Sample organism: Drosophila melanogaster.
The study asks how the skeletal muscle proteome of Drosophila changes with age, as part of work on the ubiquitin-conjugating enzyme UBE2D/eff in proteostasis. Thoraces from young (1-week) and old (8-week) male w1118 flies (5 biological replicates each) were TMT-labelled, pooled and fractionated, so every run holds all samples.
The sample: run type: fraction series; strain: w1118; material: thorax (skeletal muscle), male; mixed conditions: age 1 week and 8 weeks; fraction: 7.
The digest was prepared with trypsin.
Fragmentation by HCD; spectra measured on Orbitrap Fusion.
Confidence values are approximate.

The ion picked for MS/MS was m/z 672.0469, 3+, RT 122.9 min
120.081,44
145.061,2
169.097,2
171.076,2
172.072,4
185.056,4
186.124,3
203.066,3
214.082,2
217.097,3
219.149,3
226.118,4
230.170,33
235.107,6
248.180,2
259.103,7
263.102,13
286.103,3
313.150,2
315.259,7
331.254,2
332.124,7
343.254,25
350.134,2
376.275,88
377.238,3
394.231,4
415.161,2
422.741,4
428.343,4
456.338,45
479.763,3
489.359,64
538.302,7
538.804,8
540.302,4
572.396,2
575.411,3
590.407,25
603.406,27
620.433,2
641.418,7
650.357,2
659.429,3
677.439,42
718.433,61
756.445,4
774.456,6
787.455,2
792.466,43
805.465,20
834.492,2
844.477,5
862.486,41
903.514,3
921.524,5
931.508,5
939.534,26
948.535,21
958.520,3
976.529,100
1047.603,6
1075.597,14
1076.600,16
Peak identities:
m/z 376.275: y1 +K(+229.16)
m/z 489.359: y2 +L
m/z 590.407: y3 +T
m/z 677.439: y4 +S
m/z 792.466: y5 +D
m/z 939.534: y6 +F
m/z 343.254: b1 +(+229.16)-L
m/z 456.338: b2 +I
m/z 603.406: b3 +F
m/z 718.433: b4 +D
m/z 805.465: b5 +S
m/z 862.486: b6 +G
m/z 976.529: b7 +N
m/z 1075.597: b8 +V
m/z 572.396: y3-H2O
m/z 659.429: y4-H2O
m/z 774.456: y5-H2O
m/z 921.524: y6-H2O
m/z 787.455: b5-H2O
m/z 844.477: b6-H2O
m/z 958.520: b7-H2O
m/z 315.259: a1
m/z 428.343: a2
m/z 575.411: a3
m/z 834.492: a6
m/z 948.535: a7
m/z 1047.603: a8
m/z 145.061: int SG
m/z 172.072: int GN
m/z 185.056: int DS-H2O
m/z 203.066: int DS
m/z 235.107: int FD-CO
m/z 259.103: int SGN
m/z 263.102: int FD
m/z 332.124: int FDS-H2O
m/z 350.134: int FDS
m/z 120.081: imm F
m/z 230.170: cleaved tag
m/z 1076.600: b8 isotope
Interpretation: (+229.16)-LIFDSGNVFDSTLK(+229.16)
Confidence in the match: very strong
PTMs: a TMT 6/10/11-plex tag on the N-terminus and a TMT 6/10/11-plex tag on K14
Molecular formula: C87[13C]8H150N18[15N]2O27
Precursor mass error: +0.0 ppm
Bond coverage: 13 of 13
From protein: Putative thrombospondin (Tsp, Q968S4)
Residues: 1000-1013
Stretches of unproven order: none